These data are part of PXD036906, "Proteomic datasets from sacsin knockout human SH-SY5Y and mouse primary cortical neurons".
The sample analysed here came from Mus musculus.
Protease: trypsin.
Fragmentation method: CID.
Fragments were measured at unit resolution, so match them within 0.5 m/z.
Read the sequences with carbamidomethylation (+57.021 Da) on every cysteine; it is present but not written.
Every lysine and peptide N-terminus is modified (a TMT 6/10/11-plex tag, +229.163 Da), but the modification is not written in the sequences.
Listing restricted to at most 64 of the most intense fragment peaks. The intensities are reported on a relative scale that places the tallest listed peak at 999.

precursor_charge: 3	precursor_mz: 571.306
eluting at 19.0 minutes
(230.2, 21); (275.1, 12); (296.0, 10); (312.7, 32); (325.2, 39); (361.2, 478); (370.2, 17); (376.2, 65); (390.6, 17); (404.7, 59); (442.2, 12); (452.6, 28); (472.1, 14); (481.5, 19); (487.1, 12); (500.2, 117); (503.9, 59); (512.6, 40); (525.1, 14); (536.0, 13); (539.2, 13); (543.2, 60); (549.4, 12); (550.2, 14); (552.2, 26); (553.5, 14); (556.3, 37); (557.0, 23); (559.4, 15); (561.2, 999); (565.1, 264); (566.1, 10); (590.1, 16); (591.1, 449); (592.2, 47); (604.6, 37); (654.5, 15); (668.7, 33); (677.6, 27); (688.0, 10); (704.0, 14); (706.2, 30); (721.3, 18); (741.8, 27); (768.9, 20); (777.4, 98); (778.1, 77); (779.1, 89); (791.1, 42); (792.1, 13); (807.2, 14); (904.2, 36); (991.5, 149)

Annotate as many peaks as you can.
| m/z | ion |
|---|---|
| 376.2 | y(1) +K |
| 591.1 | y(3) +SQ |
| 706.2 | y(4) +D |
| 904.2 | y(6) +PT |
| 452.6 | y(6)²⁺ |
| 991.5 | y(7) +S |
| 361.2 | b(4)²⁺ |
| 561.2 | b(8)²⁺ |
| 604.6 | b(9)²⁺ +S |
| 668.7 | b(10)²⁺ +Q |
| 552.2 | b(8)-H2O²⁺ |
| 565.1 | p-H2O³⁺ |
| 592.2 | y(3) M+1 |

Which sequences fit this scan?
YRGDSPTDSQK, secure

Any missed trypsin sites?
1 altogether: after R2.

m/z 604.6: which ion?
mz=604.6; ion=b(9)²⁺; description=the first 9 residues (YRGDSPTDS), charge 2+

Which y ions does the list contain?
y1, y3, y4, y6 and y7.